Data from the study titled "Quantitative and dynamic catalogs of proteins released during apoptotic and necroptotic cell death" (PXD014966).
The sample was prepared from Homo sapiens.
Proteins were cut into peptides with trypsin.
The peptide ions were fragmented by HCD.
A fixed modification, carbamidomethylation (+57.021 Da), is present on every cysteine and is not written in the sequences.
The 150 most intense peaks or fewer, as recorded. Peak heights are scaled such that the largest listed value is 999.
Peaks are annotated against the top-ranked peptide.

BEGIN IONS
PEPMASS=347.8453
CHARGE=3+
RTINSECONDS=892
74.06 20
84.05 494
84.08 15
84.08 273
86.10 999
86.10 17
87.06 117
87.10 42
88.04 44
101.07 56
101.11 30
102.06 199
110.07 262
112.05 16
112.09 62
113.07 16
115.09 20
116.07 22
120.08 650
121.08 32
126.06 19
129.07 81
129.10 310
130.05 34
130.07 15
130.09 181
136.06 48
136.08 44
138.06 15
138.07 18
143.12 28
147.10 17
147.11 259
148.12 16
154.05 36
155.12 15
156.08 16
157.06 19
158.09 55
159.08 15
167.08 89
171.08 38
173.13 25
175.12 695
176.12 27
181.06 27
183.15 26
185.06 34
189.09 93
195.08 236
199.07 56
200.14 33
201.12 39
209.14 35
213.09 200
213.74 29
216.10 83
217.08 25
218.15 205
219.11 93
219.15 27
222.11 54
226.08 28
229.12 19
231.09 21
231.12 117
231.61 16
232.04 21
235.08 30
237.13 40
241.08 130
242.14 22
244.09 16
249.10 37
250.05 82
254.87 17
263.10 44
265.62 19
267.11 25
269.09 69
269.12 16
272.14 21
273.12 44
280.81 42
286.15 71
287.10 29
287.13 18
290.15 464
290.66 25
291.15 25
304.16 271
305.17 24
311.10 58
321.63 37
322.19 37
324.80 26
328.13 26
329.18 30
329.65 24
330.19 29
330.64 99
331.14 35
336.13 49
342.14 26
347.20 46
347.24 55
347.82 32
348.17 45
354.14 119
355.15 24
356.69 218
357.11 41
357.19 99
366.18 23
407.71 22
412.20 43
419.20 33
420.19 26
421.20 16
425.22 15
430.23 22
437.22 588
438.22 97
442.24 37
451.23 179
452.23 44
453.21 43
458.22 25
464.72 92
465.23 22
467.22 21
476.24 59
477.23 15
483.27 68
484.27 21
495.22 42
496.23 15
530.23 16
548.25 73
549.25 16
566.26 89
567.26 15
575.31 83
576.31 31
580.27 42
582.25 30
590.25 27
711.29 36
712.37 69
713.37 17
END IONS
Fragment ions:
86.10	L/I immonium
84.05	E-H2O immonium
129.10	y1-H2O
84.08	K-NH3 immonium
110.07	H immonium
147.11	y1
356.69	y6^2
218.15	y2
102.06	E immonium
130.09	y1-NH3
354.14	internal SEH
357.19	y6^2 iso1
464.72	y8^2
575.31	y5
712.37	y6
476.24	y4
336.13	internal SEH-H2O
348.17	internal EHV-H2O
453.21	internal SEHV
412.20	y7-H2O^2
87.10	L/I immonium iso1
495.22	internal EHVE
201.12	b2
200.14	y2-H2O
576.31	y5 iso1
101.11	K immonium
329.18	y3-H2O
219.15	y2 iso1
173.13	a2
458.22	y4-H2O
355.15	internal SEH iso1
366.18	internal EHV
465.23	y8^2 iso1
467.22	b4
74.06	y1^2
713.37	y6 iso1
148.12	y1 iso1
421.20	y7^2
496.23	internal EHVE iso1
Best candidate: ISEHVEEAK (confidence 0.99)
Molecular formula: C44H72N12O17
Share of listed intensity explained: 39%
Backbone bonds with an ion: 7 of 8
Taxon: Homo sapiens
Observed mass: 1040.514 Da